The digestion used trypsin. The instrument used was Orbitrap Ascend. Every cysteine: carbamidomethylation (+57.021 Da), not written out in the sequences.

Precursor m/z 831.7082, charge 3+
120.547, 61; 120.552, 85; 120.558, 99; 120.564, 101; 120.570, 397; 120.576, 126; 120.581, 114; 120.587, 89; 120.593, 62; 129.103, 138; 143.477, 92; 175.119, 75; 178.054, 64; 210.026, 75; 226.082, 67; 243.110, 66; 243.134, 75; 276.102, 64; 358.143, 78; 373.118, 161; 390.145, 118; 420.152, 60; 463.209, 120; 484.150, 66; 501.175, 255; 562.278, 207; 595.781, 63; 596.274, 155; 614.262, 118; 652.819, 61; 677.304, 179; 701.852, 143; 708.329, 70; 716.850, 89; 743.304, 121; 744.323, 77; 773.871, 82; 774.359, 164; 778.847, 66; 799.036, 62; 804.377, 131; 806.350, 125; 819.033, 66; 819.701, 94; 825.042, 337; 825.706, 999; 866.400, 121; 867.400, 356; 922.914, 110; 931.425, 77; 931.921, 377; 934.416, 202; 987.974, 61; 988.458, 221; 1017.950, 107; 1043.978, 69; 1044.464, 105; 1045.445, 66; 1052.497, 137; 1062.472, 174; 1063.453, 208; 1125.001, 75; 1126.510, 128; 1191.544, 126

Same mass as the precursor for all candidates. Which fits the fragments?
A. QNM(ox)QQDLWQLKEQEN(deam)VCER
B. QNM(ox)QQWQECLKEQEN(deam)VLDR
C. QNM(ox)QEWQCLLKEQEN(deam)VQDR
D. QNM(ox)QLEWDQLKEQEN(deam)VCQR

Choice D, QNM(ox)QLEWDQLKEQEN(deam)VCQR.

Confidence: almost certain
Explained peaks:
y1 175.119
b2-NH3 226.082
b2 243.110
internal LE 243.134
internal M(ox)Q 276.102
b3-NH3 373.118
b3 390.145
y3 463.209
b4-NH3 501.175
y4 562.278
y9 2+ 596.274
b5-NH3 614.262
y10 2+ 652.819
y5 677.304
y11-NH3 2+ 708.329
y11 2+ 716.850
b6-NH3 743.304
y12 2+ 774.359
y6 806.350
precursor-H2O 3+ 825.706
y13 2+ 867.400
y14-H2O 2+ 922.914
y14 2+ 931.921
y7 934.416
y15 2+ 988.458
y16-NH3 2+ 1043.978
y8-H2O 1045.445
y16 2+ 1052.497
y8 1063.453
y9 1191.544